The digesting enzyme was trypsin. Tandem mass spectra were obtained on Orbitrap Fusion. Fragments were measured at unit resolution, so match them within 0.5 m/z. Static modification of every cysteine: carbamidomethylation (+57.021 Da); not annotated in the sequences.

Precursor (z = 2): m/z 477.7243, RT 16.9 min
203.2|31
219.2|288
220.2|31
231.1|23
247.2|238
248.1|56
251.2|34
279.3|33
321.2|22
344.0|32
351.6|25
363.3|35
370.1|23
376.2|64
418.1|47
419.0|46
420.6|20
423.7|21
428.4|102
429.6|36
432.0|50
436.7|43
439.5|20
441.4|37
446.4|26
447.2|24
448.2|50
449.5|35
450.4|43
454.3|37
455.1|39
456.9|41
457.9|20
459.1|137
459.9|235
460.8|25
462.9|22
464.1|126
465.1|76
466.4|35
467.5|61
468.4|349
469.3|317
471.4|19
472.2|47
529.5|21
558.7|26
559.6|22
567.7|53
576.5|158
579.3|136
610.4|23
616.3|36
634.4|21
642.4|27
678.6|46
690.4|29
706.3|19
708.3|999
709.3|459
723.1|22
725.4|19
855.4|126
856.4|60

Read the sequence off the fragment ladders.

At charge 2+, a precursor m/z of 477.7243 gives a neutral mass of 953.434 Da.

y series, C-terminal end first, starting from the mass of water plus a proton (19.018):
y(n) 321.2: +302.2 = residues not identified by this step
y(n) 579.3: +258.1 = a gap consistent with E + E
y(n) 708.3: +129.0 = E
y(n) 855.4: +147.1 = F
From the last y ion up to MH+: 99.0 = V

b series, N-terminal residue first, counted from a proton (1.007):
b2 247.2: +246.2 = possibly D + M, or F + V, or M(+15.99) + V
b3 376.2: +129.0 = E
b5 634.4: +258.2 = a gap consistent with E + E
Difference between MH+ less water and the last b ion: 302.0 = residues not identified by this step

Result: VFE[gap 258.2][gap 302.2], incomplete where a mass is shown.

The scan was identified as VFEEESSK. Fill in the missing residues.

The gap of 258.2 is EE, calculated 258.085.
The gap of 302.2 is SSK, calculated 302.159.
Whole peptide: calculated 953.434 Da, measured 953.434.

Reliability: 99%
Annotated peaks: 708.3 y6+, 709.3 y6+ isotope, 468.4 p-H2O++, 219.2 a2+, 247.2 b2+, 579.3 y5+, 855.4 y7+, 428.4 y7++, 376.2 b3+, 856.4 y7+ isotope, 616.3 b5-H2O+, 690.4 y6-H2O+, 321.2 y3+, 634.4 b5+